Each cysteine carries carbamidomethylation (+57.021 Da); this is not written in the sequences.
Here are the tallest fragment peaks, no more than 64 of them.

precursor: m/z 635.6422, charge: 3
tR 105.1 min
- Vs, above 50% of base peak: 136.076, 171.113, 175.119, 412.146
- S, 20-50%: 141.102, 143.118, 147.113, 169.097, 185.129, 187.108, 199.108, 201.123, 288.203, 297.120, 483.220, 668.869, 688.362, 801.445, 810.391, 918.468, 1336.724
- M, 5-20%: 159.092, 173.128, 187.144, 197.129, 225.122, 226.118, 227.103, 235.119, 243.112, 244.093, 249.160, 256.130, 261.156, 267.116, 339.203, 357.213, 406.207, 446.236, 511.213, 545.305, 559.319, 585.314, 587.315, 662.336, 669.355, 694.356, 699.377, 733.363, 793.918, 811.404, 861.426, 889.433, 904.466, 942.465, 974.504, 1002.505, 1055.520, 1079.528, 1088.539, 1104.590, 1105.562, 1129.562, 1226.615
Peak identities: 147.11 y1, 261.16 y2, 297.12 b3, 412.15 b4, 483.22 a5, 511.21 b5, 662.34 y12²⁺, 918.47 y8, 1129.56 y10, 1226.62 y11
Peptide call: (pyro)-QGQDVAPPPNPGDQIFNK (prob. 0.99)
PTMs: cyclisation to pyroglutamate on the N-terminus; Molecular formula: C84H125N23O28; Calculated monoisotopic mass: 1903.9064 Da; Matched intensity: 20%; Cleavages seen: 9 of 17; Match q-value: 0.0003; Source protein: Microtubule-associated protein RP/EB family member 3 (Mapre3, Q6PER3); Location: 131-148; Residues whose order the peaks leave open: Q1-Q3, P9-N10, P11-F16

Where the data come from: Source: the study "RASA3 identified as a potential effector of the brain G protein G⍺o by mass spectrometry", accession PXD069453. The origin of the sample is Mus musculus. Digest: trypsin. Fragmentation by HCD; spectra measured on Q Exactive Plus.